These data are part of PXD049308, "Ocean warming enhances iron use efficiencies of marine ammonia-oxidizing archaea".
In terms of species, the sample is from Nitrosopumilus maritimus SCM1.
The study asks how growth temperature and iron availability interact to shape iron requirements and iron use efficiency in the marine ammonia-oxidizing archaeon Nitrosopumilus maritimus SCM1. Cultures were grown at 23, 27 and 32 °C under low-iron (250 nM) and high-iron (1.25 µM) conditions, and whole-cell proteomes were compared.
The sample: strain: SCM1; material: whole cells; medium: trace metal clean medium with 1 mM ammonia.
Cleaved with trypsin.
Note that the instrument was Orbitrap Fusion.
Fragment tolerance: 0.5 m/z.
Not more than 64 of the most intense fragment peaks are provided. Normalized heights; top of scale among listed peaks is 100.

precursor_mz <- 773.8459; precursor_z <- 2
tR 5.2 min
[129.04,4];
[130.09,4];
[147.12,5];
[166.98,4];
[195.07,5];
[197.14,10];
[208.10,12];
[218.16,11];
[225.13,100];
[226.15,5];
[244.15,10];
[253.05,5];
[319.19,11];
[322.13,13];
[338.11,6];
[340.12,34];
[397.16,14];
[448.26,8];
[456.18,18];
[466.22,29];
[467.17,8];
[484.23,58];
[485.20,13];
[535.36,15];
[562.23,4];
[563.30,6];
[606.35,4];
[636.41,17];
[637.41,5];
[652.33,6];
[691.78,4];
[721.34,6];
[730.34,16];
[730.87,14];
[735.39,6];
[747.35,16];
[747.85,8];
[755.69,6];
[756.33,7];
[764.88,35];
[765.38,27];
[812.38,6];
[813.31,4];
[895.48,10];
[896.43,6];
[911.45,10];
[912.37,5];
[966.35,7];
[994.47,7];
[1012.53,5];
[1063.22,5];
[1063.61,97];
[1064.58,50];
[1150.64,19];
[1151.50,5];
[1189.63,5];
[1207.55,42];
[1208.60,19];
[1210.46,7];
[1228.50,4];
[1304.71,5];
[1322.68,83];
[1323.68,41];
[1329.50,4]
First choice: SHDGSPAC(+57.02)VTSETAK (prob. 0.99)
Chemical formula: C61H99N19O26S | Mass error: +2.8 ppm | Bond coverage: 14 of 14 | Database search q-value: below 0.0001 | Protein: Proteinase inhibitor I1 Kazal (Nmar_1015, A9A3H9) | Protein positions: 274-288 | Order not fixed by the main ion series: none
Identified fragments:
  130.09 y(1)-NH3
  147.12 y(1)
  197.14 a(2)
  208.10 b(2)-NH3
  218.16 y(2)
  225.13 b(2)
  319.19 y(3)
  322.13 b(3)-H2O
  340.12 b(3)
  397.16 b(4)
  448.26 y(4)
  456.18 a(5)
  466.22 b(5)-H2O
  467.17 b(5)-H2O 13C
  484.23 b(5)
  485.20 b(5) 13C
  535.36 y(5)
  563.30 b(6)-H2O
  636.41 y(6)
  637.41 y(6) 13C
  652.33 b(7)
  721.34 y(14)-H2O^2+
  730.34 y(14)^2+
  735.39 y(7)
  764.88 parent-H2O^2+
  812.38 b(8)
  895.48 y(8)
  896.43 y(8) 13C
  911.45 b(9)
  912.37 b(9) 13C
  966.35 y(9)
  994.47 b(10)-H2O
  1012.53 b(10)
  1063.61 y(10)
  1064.58 y(10) 13C
  1150.64 y(11)
  1151.50 y(11) 13C
  1189.63 y(12)-H2O
  1207.55 y(12)
  1208.60 y(12) 13C
  1210.46 b(12)-H2O
  1228.50 b(12)
  1304.71 y(13)-H2O
  1322.68 y(13)
  1323.68 y(13) 13C
  1329.50 b(13)